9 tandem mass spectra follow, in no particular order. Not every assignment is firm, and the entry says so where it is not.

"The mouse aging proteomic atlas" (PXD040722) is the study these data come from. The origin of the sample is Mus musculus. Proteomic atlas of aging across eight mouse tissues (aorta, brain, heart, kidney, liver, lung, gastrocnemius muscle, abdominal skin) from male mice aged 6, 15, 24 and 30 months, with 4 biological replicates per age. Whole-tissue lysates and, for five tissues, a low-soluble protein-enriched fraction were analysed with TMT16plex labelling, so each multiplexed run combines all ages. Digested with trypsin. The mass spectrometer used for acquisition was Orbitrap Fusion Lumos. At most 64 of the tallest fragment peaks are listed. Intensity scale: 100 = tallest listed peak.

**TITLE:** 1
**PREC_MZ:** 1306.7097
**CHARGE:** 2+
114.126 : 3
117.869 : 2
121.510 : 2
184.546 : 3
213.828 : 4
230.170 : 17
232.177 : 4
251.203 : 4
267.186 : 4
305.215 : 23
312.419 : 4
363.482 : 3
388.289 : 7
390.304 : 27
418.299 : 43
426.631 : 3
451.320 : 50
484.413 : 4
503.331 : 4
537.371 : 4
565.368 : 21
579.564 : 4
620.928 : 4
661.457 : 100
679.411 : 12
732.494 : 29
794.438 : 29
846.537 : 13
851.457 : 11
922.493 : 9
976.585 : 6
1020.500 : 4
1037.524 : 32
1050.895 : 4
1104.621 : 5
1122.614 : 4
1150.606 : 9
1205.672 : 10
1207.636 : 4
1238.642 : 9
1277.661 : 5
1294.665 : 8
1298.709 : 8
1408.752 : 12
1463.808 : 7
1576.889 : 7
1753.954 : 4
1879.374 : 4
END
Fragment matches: 451.320 y1 +K(+304.21), 661.457 y3 +PL, 732.494 y4 +A, 846.537 y5 +N, 1104.621 y7 +EE, 1205.672 y8 +T, 418.299 b1 +(+304.21)-I, 565.368 b2 +F, 679.411 b3 +N, 794.438 b4 +N(+0.98), 851.457 b5 +G, 922.493 b6 +A, 1037.524 b7 +D, 1150.606 b8 +L, 1294.665 b10 +SG, 1020.500 b7-NH3, 390.304 a1, 537.371 a2, 1122.614 a8, 305.215 whole tag
Match: (+304.21)-IFNN(+0.98)GADLSGITEENAPLK(+304.21) (almost certain)
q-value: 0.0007

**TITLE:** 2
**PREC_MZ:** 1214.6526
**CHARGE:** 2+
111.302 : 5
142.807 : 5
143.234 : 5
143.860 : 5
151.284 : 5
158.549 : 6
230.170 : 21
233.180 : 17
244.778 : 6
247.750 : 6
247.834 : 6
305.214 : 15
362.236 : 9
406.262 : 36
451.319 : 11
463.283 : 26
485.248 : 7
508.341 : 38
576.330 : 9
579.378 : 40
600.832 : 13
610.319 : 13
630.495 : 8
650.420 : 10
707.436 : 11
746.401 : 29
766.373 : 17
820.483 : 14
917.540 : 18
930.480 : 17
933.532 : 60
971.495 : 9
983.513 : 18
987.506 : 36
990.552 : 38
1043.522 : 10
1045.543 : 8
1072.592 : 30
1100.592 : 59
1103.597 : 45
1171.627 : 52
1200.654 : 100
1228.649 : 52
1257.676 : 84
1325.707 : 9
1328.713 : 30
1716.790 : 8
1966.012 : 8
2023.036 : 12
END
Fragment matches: 451.319 y1 +K(+304.21), 508.341 y2 +G, 579.378 y3 +A, 650.420 y4 +A, 707.436 y5 +G, 820.483 y6 +P(+15.99), 933.532 y7 +P(+15.99), 990.552 y8 +G, 1103.597 y9 +P(+15.99), 1200.654 y10 +P, 600.832 y10²⁺, 1257.676 y11 +G, 1328.713 y12 +A, 1966.012 y19, 983.513 y19²⁺, 2023.036 y20 +G, 406.262 b1 +(+304.21)-T, 463.283 b2 +G, 576.330 b3 +P(+15.99), 746.401 b5 +P(+15.99)G, 930.480 b7 +PS, 987.506 b8 +G, 1100.592 b9 +I, 1171.627 b10 +A, 1228.649 b11 +G, 1325.707 b12 +P, 1072.592 a9, 305.214 whole tag
Match: (+304.21)-TGP(+15.99)P(+15.99)GPSGIAGPP(+15.99)GP(+15.99)P(+15.99)GAAGK(+304.21) (more likely than not)

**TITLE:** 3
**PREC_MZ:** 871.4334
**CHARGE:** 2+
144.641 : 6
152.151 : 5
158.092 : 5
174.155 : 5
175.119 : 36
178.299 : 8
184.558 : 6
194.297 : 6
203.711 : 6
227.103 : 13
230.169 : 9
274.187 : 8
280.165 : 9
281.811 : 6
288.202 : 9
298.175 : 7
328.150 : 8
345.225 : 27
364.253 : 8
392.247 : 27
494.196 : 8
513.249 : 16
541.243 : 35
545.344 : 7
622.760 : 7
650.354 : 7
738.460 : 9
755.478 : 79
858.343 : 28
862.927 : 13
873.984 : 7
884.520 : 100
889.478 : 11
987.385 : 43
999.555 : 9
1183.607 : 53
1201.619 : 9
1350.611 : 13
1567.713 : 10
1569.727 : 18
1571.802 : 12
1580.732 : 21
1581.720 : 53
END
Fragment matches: 175.119 y1 +R, 274.187 y2 +V, 345.225 y3 +A, 545.344 y5 +SI, 755.478 y7 +PL, 884.520 y8 +E, 999.555 y9 +D, 1201.619 y10 +W[+15.9949], 1350.611 y11 +C[+45.9877], 392.247 b1 +[+304.2071]-S, 541.243 b2 +C[+45.9877], 858.343 b4 +W[+15.9949]D, 987.385 b5 +E, 158.092 y1-NH3, 1183.607 y10-H2O, 364.253 a1, 513.249 a2, 862.927 precursor-NH3²⁺, 227.103 internal EP, 280.165 internal PLS-H2O, 298.175 internal PLS
Match: [+304.2071]-SC[+45.9877]W[+15.9949]DEPLSIAVR (about even)

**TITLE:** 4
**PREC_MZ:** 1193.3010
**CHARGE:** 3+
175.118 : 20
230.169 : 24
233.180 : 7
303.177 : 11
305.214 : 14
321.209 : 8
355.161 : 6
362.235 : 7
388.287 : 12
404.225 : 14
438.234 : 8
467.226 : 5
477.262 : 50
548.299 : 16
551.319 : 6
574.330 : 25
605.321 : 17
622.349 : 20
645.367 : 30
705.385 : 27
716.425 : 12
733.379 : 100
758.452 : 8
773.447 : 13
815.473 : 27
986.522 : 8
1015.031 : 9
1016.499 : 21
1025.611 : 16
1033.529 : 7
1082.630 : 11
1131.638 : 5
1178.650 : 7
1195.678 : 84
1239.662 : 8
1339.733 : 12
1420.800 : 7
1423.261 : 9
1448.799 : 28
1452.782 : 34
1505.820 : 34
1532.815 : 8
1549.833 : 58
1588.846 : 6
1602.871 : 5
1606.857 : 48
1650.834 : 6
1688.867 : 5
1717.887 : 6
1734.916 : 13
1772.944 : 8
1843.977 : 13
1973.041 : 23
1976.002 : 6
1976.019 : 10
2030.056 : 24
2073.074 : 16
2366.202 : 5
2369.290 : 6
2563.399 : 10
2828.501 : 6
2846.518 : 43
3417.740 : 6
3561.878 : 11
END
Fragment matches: 175.118 y1 +R, 303.177 y3 +GA, 404.225 y4 +T, 574.330 y6 +GL, 645.367 y7 +A, 758.452 y8 +I, 815.473 y9 +G, 1025.611 y11 +PL, 1082.630 y12 +G, 1195.678 y13 +P(+15.99), 1339.733 y15 +GS, 1452.782 y16 +P(+15.99), 1549.833 y17 +P, 1606.857 y18 +G, 1734.916 y19 +Q, 1976.019 y22 +P(+15.99)GA, 2073.074 y23 +P, 1423.261 y28²⁺, 362.235 b1 +(+304.21)-G, 477.262 b2 +D, 548.299 b3 +A, 605.321 b4 +G, 733.379 b5 +Q, 1016.499 b8 +PGE, 1448.799 b9 +K(+304.21), 1505.820 b10 +G, 1602.871 b11 +P, 1772.944 b13 +P(+15.99)G, 1843.977 b14 +A, 986.522 b15²⁺ +Q, 1015.031 b16²⁺ +G, 1178.650 y13-NH3, 1532.815 y17-NH3, 1588.846 y18-H2O, 1717.887 y19-NH3, 2828.501 y28-NH3, 2366.202 b20-NH3, 705.385 a5, 1420.800 a9, 355.161 internal PP(+15.99)GS, 438.234 internal P(+15.99)GPLG, 467.226 internal PP(+15.99)GAQ, 551.319 internal P(+15.99)GPLGI, 716.425 internal PGEK(+304.21), 773.447 internal PGEK(+304.21)G, 305.214 whole tag
Match: (+304.21)-GDAGQPGEK(+304.21)GPP(+15.99)GAQGPP(+15.99)GSP(+15.99)GPLGIAGLTGAR (more likely than not)

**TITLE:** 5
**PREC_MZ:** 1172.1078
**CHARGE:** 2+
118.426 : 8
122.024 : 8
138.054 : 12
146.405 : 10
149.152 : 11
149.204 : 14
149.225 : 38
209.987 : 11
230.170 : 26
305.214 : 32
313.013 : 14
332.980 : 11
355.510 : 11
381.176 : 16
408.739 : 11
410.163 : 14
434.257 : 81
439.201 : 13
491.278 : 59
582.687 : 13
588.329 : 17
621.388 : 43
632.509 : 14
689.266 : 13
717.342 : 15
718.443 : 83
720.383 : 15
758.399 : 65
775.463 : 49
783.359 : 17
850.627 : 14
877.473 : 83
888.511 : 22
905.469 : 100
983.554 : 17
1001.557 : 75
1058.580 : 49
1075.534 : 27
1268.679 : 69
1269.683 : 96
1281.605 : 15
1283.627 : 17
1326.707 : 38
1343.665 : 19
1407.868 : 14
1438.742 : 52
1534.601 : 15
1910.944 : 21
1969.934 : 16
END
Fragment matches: 621.388 y3 +P(+15.99)GK(+304.21), 718.443 y4 +P, 775.463 y5 +G, 888.511 y6 +P(+15.99), 1001.557 y7 +P(+15.99), 1058.580 y8 +G, 1268.679 y10 +PP(+15.99), 1438.742 y12 +P(+15.99)G, 434.257 b1 +(+304.21)-E, 491.278 b2 +G, 588.329 b3 +P, 758.399 b5 +P(+15.99)G, 905.469 b6 +F, 1075.534 b8 +P(+15.99)G, 877.473 a6, 381.176 internal P(+15.99)GPP(+15.99), 305.214 whole tag, 1269.683 y10 M+1
Match: (+304.21)-EGPP(+15.99)GFP(+15.99)GPP(+15.99)GP(+15.99)P(+15.99)GPP(+15.99)GK(+304.21) (more likely than not)

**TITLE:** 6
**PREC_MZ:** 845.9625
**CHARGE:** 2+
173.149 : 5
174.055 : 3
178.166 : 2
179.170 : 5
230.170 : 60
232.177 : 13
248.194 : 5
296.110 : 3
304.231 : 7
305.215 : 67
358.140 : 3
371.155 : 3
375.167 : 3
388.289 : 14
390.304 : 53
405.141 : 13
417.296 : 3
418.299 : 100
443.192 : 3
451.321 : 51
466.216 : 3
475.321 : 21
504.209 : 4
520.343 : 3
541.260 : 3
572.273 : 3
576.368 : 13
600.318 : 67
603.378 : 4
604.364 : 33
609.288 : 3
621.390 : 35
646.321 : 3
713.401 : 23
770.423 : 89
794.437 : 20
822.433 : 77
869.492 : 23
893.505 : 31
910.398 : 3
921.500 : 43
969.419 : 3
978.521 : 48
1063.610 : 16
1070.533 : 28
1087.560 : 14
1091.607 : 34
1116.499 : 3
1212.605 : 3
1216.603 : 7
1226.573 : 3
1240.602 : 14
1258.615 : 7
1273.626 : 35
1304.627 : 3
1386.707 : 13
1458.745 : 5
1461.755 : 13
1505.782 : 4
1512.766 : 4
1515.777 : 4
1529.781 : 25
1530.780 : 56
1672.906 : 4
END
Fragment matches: 451.321 y1 +K[+304.2071], 600.318 y2 +C[+45.9877], 713.401 y3 +L, 770.423 y4 +G, 869.492 y5 +V, 1087.560 y6 +W[+31.9898], 1216.603 y7 +E, 1273.626 y8 +G, 418.299 b1 +[+304.2071]-L, 475.321 b2 +G, 604.364 b3 +E, 822.433 b4 +W[+31.9898], 921.500 b5 +V, 978.521 b6 +G, 1091.607 b7 +L, 1240.602 b8 +C[+45.9877], 1070.533 y6-NH3, 390.304 a1, 576.368 a3, 794.437 a4, 893.505 a5, 1063.610 a7, 1212.605 a8, 375.167 internal W[+31.9898]VG, 405.141 internal GEW[+31.9898], 504.209 internal GEW[+31.9898]V, 305.215 whole tag
Match: [+304.2071]-LGEW[+31.9898]VGLC[+45.9877]K[+304.2071] (about even)

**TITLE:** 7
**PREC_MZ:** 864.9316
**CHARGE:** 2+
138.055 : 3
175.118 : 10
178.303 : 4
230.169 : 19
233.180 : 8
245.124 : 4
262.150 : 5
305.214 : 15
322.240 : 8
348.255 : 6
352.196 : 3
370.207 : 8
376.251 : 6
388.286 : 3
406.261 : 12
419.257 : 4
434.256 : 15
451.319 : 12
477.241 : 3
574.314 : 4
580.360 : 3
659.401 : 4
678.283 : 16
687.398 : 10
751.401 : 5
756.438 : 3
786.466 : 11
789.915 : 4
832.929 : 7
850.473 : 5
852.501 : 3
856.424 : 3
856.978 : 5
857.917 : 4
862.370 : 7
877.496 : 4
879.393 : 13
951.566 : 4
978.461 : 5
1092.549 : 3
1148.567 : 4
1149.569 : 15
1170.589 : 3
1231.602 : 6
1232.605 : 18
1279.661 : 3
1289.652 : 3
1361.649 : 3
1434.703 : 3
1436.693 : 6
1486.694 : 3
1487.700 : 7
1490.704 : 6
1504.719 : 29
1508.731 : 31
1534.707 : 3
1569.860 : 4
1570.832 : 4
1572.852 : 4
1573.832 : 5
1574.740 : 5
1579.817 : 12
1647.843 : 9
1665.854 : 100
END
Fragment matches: 175.118 y1 +R, 262.150 y2 +S, 477.241 y5 +GGT, 879.393 y8 +PSW(+31.99), 978.461 y9 +V, 1148.567 y11 +GI, 434.256 b1 +(+304.21)-E, 751.401 b4 +M(+15.99)GI, 245.124 y2-NH3, 678.283 y6-NH3, 862.370 y8-NH3, 1231.602 y12-CH4SO, 574.314 b3-CH4SO, 687.398 b4-CH4SO, 786.466 b5-CH4SO, 406.261 a1, 832.929 precursor-CH4SO²⁺, 305.214 whole tag
Match: (+304.21)-EM(+15.99)GIVPSW(+31.99)GGTSR (highly likely)
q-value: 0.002

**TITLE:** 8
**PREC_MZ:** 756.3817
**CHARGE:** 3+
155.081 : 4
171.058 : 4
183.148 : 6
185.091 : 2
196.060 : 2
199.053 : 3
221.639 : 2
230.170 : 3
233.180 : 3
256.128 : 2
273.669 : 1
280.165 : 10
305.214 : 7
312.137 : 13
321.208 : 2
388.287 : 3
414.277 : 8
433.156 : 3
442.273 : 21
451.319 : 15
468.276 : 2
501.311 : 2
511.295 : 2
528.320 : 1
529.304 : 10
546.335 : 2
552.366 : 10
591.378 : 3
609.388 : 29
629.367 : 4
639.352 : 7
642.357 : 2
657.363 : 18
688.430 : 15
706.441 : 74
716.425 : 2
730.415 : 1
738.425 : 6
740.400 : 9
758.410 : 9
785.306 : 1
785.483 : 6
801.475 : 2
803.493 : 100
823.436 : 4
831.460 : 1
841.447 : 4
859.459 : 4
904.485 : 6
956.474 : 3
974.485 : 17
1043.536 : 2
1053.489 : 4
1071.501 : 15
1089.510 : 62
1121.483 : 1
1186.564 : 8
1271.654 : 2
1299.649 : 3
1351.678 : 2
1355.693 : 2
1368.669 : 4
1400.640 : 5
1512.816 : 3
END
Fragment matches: 451.319 y1 +K[+304.2071], 552.366 y2 +T, 609.388 y3 +G, 706.441 y4 +P, 803.493 y5 +P, 442.273 b1 +[+304.2071]-H, 221.639 b1²⁺, 529.304 b2 +S, 657.363 b3 +Q, 758.410 b4 +T, 859.459 b5 +T, 974.485 b6 +D, 1089.510 b7 +D, 591.378 y3-H2O, 688.430 y4-H2O, 785.483 y5-H2O, 511.295 b2-H2O, 639.352 b3-H2O, 740.400 b4-H2O, 841.447 b5-H2O, 956.474 b6-H2O, 1071.501 b7-H2O, 414.277 a1, 501.311 a2, 629.367 a3, 730.415 a4, 831.460 a5, 155.081 internal PG, 256.128 internal PGT, 433.156 internal TTDD, 305.214 whole tag
Match: [+304.2071]-HSQTTDDP[+15.9949]LC[+45.9877]PPGTK[+304.2071] (less likely)

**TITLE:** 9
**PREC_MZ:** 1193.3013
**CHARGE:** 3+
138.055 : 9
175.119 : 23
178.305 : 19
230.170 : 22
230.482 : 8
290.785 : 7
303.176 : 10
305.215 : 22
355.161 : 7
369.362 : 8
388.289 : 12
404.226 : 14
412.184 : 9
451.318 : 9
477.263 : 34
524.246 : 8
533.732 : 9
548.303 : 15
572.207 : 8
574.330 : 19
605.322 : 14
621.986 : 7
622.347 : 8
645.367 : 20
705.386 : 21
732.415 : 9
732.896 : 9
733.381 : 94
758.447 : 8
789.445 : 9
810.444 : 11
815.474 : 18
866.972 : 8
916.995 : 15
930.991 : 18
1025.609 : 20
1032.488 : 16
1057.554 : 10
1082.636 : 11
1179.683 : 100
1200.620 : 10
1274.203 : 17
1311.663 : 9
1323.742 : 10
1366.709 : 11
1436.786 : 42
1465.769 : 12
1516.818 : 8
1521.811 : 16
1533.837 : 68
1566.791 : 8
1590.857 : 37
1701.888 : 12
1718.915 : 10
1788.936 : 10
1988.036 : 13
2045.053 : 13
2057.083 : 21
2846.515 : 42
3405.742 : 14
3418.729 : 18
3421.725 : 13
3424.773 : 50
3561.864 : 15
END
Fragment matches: 175.119 y1 +R, 303.176 y3 +GA, 404.226 y4 +T, 574.330 y6 +GL, 645.367 y7 +A, 758.447 y8 +I, 815.474 y9 +G, 1025.609 y11 +PL, 1082.636 y12 +G, 1179.683 y13 +P, 1323.742 y15 +GS, 1436.786 y16 +P(+15.99), 1533.837 y17 +P, 1590.857 y18 +G, 1718.915 y19 +Q, 2057.083 y23, 1057.554 y24²⁺ +G, 477.263 b2 +(+304.21)-GD, 548.303 b3 +A, 605.322 b4 +G, 733.381 b5 +Q, 1032.488 b8 +P(+15.99)GE, 732.896 b9²⁺ +K(+304.21), 1521.811 b10 +G, 1788.936 b13 +PP(+15.99)G, 1988.036 b15 +AQ, 2045.053 b16 +G, 1516.818 y17-NH3, 1701.888 y19-NH3, 705.386 a5, 355.161 internal PP(+15.99)GS, 412.184 internal P(+15.99)GSPG, 524.246 internal PP(+15.99)GAQG, 789.445 internal P(+15.99)GEK(+304.21)G, 305.215 whole tag
Match: (+304.21)-GDAGQP(+15.99)GEK(+304.21)GPP(+15.99)GAQGPP(+15.99)GSPGPLGIAGLTGAR (more likely than not)